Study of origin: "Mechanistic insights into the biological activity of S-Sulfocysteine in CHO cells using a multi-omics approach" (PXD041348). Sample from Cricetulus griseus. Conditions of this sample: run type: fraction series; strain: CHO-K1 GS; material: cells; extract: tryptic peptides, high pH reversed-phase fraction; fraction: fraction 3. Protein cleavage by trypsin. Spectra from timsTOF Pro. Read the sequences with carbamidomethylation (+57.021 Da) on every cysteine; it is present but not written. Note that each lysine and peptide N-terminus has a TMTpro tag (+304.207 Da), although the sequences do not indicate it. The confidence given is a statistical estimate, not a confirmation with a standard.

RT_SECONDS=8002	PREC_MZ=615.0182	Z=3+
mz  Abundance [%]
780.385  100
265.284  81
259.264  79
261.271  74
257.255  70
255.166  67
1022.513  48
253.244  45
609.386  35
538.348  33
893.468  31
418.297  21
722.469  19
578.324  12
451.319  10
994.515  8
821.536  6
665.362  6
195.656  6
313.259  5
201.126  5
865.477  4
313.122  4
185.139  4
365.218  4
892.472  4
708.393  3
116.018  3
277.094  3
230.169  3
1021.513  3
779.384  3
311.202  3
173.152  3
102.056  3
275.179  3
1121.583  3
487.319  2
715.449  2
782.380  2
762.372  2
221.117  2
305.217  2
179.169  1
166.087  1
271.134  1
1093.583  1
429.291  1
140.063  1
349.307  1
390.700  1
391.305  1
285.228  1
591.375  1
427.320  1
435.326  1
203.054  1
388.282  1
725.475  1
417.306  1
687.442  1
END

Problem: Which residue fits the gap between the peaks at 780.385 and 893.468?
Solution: Observed 113.083, residue mass 113.084, matched to leucine or isoleucine (L/I).

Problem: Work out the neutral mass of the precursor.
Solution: 1842.033 Da, the result of (m/z minus 1.00728) times 3.

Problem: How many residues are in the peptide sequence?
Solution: 11 residues.

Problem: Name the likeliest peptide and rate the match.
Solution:
- ICSDLEVLASK (confidence 99%)

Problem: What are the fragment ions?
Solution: 780.385 (b4); 1022.513 (b6); 609.386 (y3); 538.348 (y2); 893.468 (b5); 418.297 (b1); 722.469 (y4); 578.324 (b2); 451.319 (y1); 994.515 (a6); 821.536 (y5); 665.362 (b3); 865.477 (a5); 102.056 (immonium E); 1121.583 (b7); 762.372 (b4-H2O); 1093.583 (a7); 591.375 (y3-H2O)